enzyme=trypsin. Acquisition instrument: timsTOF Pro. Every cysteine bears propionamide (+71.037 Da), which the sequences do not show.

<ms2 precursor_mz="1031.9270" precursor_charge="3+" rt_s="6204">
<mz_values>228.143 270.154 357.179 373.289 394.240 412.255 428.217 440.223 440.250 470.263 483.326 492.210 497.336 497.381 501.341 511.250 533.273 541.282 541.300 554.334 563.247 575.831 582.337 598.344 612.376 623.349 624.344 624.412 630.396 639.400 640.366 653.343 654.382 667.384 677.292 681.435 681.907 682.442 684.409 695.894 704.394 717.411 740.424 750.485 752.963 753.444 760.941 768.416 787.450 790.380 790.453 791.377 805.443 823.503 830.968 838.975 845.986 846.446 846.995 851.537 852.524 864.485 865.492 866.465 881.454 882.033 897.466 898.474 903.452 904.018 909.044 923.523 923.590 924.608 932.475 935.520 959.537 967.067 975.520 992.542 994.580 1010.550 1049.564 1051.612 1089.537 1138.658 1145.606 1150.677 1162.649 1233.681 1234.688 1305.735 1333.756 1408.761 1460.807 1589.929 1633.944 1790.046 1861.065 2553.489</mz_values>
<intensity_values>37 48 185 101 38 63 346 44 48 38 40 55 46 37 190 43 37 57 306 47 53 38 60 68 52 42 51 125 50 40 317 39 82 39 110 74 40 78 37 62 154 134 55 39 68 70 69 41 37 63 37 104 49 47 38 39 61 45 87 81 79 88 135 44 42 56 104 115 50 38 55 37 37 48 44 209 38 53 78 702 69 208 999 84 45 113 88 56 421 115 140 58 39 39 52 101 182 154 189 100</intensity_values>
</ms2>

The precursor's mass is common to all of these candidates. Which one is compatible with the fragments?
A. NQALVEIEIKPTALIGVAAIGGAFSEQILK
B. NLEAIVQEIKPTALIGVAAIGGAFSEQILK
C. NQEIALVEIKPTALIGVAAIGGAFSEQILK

The answer is B.

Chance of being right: 99%
Marked peaks:
501.341 → y4
717.411 → y6
864.485 → y7
935.520 → y8
992.542 → y9
1049.564 → y10
1162.649 → y11
1233.681 → y12
1460.807 → y15
787.450 → y16^2
2553.489 → y25
357.179 → b3
428.217 → b4
541.300 → b5
640.366 → b6
768.416 → b7
897.466 → b8
1010.550 → b9
1138.658 → b10
704.394 → b13^2
760.941 → b14^2
1633.944 → b15
845.986 → b16^2
1790.046 → b17
1861.065 → b18
1051.612 → b21^2
483.326 → y4-18
612.376 → y5-18
975.520 → y9-17
1145.606 → y11-17
623.349 → b6-17
695.894 → b13-17^2
1408.761 → b28-18^2
412.255 → internal-AIVQ
470.263 → internal-IVQE
492.210 → internal-FSEQ
898.474 → b8 13C
1234.688 → y12 13C